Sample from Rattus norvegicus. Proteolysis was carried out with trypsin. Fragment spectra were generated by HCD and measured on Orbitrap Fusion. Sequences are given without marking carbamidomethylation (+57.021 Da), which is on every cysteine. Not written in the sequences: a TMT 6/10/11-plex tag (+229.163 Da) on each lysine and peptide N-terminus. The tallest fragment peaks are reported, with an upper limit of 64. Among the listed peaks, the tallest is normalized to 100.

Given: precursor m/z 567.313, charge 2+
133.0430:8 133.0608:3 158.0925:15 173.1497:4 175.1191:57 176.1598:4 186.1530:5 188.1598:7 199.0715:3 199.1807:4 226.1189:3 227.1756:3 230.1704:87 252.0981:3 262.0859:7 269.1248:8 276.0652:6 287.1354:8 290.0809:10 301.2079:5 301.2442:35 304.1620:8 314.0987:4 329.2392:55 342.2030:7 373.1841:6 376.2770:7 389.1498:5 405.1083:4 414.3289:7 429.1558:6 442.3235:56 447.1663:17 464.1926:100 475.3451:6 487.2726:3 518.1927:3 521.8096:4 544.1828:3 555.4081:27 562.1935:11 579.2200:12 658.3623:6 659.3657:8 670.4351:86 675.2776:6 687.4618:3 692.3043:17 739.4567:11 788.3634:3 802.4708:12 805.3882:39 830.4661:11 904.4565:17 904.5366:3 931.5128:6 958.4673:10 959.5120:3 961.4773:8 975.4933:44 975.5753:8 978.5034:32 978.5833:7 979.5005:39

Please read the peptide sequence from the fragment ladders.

The neutral mass calculated from the precursor m/z 567.313 and charge 2+ is 1132.611 Da.

y ladder (C-terminus first), start = water + proton (19.018):
y1 175.1191: +156.1013 = R
y2 304.1620: +129.0429 = E
y3 464.1926: +160.0306 = C(+57.02)
y4 579.2200: +115.0274 = D
y5 692.3043: +113.0843 = L/I
y6 805.3882: +113.0839 = L/I
How far from the last y ion to MH+? 328.23 = V with the terminal +229.16

Here is the b series, read from the N-terminus and starting from a proton (1.007):
b1 329.2392: +328.2319 = V with the terminal +229.16
b2 442.3235: +113.0843 = L/I
b3 555.4081: +113.0846 = L/I
b4 670.4351: +115.0270 = D
b5 830.4661: +160.0310 = C(+57.02)
b6 959.5120: +129.0459 = E
Last b -> MH+ - H2O (whole peptide): 156.10 = R

The match is VILDCER (calculated mass 1132.611 Da). The ladders do not distinguish L from I.

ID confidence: secure
Annotation: y1 (175.1191), y2 (304.1620), y3 (464.1926), y4 (579.2200), y5 (692.3043), y6 (805.3882), b1 (329.2392), b2 (442.3235), b3 (555.4081), b4 (670.4351), b5 (830.4661), b6 (959.5120), y1-NH3 (158.0925), y2-NH3 (287.1354), y3-NH3 (447.1663), y4-NH3 (562.1935), y5-NH3 (675.2776), y6-NH3 (788.3634), a1 (301.2442), a2 (414.3289), a5 (802.4708), a6 (931.5128), IL-CO internal (199.1807), IL internal (227.1756), CE-CO internal (262.0859), DC internal (276.0652), CE internal (290.0809), ILD internal (342.2030), LDC internal (389.1498), DCE internal (405.1083), LDCE internal (518.1927), imm. C(cam) (133.0430), cleaved tag (230.1704)